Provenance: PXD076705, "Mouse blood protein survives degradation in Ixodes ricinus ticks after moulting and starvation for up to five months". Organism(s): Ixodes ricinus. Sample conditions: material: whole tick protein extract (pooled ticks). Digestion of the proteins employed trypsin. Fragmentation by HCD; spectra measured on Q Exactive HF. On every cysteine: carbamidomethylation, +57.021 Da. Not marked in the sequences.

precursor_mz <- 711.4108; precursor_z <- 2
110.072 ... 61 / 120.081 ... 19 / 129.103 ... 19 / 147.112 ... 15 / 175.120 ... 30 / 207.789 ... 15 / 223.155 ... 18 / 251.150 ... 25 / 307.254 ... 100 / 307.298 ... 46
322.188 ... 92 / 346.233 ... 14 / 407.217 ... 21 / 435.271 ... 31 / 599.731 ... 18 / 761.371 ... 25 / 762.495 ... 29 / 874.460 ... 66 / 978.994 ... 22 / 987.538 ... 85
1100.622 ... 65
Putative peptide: IAHLILTDQELR - 0.99
Mods: none | Chemical formula: C63H108N18O19 | Calculated monoisotopic mass: 1420.8038 Da | Precursor error: +2.3 ppm | Residues the ladder does not order: I1-H3, D8-L11
Assigned peaks:
110.072 ... 61 (imm(H)) / 120.081 ... 19 (?) / 129.103 ... 19 (?) / 147.112 ... 15 (?) / 175.120 ... 30 (y1) / 207.789 ... 15 (?) / 223.155 ... 18 (int(HL-CO)) / 251.150 ... 25 (int(HL)) / 307.254 ... 100 (?) / 307.298 ... 46 (?)
322.188 ... 92 (b3) / 346.233 ... 14 (?) / 407.217 ... 21 (?) / 435.271 ... 31 (b4) / 599.731 ... 18 (?) / 761.371 ... 25 (y6) / 762.495 ... 29 (b7) / 874.460 ... 66 (y7) / 978.994 ... 22 (?) / 987.538 ... 85 (y8)
1100.622 ... 65 (y9)